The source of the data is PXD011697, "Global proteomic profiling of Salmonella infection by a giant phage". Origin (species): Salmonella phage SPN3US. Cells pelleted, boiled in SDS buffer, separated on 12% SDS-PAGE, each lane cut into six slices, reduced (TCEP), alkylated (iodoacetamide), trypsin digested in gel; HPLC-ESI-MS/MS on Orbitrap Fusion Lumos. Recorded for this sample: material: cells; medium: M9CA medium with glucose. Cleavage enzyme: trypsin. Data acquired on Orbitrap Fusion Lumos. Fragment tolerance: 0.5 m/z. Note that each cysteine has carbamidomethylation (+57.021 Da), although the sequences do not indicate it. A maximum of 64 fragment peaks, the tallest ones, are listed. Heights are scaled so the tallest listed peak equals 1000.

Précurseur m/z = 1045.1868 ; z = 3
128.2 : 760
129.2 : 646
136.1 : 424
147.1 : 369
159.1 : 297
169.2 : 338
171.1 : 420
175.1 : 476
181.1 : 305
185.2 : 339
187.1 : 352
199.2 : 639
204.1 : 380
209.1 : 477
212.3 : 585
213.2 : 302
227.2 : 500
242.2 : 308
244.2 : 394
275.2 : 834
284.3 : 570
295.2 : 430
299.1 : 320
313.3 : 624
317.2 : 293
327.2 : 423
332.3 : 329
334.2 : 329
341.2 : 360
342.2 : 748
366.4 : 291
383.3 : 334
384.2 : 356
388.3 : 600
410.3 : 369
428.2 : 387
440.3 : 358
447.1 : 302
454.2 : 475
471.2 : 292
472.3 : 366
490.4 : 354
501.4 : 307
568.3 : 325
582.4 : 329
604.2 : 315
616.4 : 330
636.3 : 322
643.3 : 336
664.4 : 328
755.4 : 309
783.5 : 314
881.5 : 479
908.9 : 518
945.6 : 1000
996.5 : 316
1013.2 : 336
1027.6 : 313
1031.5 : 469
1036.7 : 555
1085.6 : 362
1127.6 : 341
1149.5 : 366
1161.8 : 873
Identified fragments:
128.2 a1+
136.1 imm. Y
147.1 y1+
199.2 a2+
204.1 y2+
227.2 b2+
275.2 y3+
342.2 b3+
366.4 y7++
388.3 y4+
501.4 y5+
616.4 y6+
1031.5 y19++
1161.8 y21++
Ranked matches: {"[Acetyl]-LADPNTASPYASYLQYGHIANIDDIIAGK": "40%", "other": "60%"}
Observed mass: 3132.539 Da